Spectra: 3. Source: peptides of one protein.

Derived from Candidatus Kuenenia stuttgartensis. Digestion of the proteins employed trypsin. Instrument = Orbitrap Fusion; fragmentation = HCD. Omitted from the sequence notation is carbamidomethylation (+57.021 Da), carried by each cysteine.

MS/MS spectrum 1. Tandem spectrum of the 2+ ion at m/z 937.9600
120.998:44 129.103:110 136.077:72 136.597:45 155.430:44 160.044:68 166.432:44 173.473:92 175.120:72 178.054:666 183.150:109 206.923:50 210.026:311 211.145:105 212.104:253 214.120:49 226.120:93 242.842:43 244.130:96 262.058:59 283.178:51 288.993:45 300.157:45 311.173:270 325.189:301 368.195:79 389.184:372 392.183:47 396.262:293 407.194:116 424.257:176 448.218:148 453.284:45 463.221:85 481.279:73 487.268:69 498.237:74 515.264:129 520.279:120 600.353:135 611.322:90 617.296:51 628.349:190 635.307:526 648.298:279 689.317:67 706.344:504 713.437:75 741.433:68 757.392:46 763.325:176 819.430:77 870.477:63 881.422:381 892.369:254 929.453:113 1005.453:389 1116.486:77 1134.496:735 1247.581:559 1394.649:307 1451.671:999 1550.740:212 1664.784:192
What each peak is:
175.120,y1
448.218,y4
648.298,y6
763.325,y7
892.369,y8
1005.453,y9
1134.496,y10
1247.581,y11
1394.649,y12
1451.671,y13
1550.740,y14
1664.784,y15
881.422,y16(2+)
211.145,b2
325.189,b3
424.257,b4
481.279,b5
628.349,b6
741.433,b7
870.477,b8
1116.486,y10-H2O
689.317,y12-NH3(2+)
611.322,b6-NH3
183.150,a2
396.262,a4
453.284,a5
600.353,a6
713.437,a7
929.453,p-NH3(2+)
212.104,internal PN
214.120,internal NV
311.173,internal PNV
368.195,internal PNVG
515.264,internal PNVGF
Proposed peptide: LPNVGFIELEDAESGER (99%)

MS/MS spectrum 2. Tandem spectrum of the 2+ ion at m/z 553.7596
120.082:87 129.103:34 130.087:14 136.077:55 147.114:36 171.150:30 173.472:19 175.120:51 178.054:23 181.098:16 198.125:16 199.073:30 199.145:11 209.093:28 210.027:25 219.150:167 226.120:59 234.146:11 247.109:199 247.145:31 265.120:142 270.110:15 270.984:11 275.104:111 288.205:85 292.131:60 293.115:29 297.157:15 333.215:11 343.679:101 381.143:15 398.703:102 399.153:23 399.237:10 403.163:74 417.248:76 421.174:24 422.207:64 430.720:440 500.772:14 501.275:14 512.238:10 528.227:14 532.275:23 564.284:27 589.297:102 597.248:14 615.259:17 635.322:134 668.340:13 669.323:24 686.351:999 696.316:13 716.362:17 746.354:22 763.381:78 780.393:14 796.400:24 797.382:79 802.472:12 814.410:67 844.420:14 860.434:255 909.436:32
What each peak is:
175.120,y1
288.205,y2
417.248,y3
532.275,y4
589.297,y5
686.351,y6
343.679,y6(2+)
814.410,y7
293.115,b2
421.174,b3
399.237,y3-H2O
668.340,y6-H2O
669.323,y6-NH3
796.400,y7-H2O
797.382,y7-NH3
398.703,y7-H2O(2+)
275.104,b2-H2O
403.163,b3-H2O
265.120,a2
198.125,internal QP-CO
226.120,internal QP
270.110,internal PGD
292.131,internal YQ
399.153,internal PGDE
512.238,internal PGDEI
136.077,imm Y
Proposed peptide: EYQPGDEIR (99%)

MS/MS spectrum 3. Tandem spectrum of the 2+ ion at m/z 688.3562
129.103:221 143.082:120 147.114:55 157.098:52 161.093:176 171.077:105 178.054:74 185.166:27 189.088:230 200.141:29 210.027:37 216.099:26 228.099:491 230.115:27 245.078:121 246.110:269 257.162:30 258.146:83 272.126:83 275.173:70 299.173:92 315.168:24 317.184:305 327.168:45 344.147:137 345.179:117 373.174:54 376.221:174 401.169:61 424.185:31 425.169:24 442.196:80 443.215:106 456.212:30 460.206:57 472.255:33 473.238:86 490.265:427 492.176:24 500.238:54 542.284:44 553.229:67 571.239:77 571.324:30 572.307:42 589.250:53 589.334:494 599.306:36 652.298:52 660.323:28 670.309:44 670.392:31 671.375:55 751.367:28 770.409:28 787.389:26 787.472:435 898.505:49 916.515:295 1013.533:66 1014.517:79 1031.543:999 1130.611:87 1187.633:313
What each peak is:
147.114,y1
275.173,y2
376.221,y3
490.265,y4
589.334,y5
787.472,y7
916.515,y8
1031.543,y9
1130.611,y10
1187.633,y11
189.088,b2
246.110,b3
345.179,b4
460.206,b5
589.250,b6
787.389,b8
129.103,y1-H2O
257.162,y2-H2O
258.146,y2-NH3
472.255,y4-H2O
473.238,y4-NH3
571.324,y5-H2O
572.307,y5-NH3
670.392,y6-H2O
671.375,y6-NH3
898.505,y8-H2O
1013.533,y9-H2O
1014.517,y9-NH3
171.077,b2-H2O
228.099,b3-H2O
327.168,b4-H2O
442.196,b5-H2O
571.239,b6-H2O
670.309,b7-H2O
161.093,a2
317.184,a4
157.098,internal GV
216.099,internal NT
230.115,internal TQ
245.078,internal DE
272.126,internal GVD
315.168,internal VNT
344.147,internal VDE
373.174,internal TGVD
401.169,internal GVDE
443.215,internal VDEV
Proposed peptide: STGVDEVVVNTQK (99%)

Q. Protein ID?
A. DUF58 domain-containing protein (KsCSTR_19150, Q1Q2F0, Kuenenia stuttgartiensis).

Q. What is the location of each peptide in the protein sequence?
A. EYQPGDEIR (45-53), LPNVGFIELEDAESGER (217-233), STGVDEVVVNTQK (264-276).

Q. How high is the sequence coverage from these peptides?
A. The peptides include 39 of the 293 residues of the protein (13%).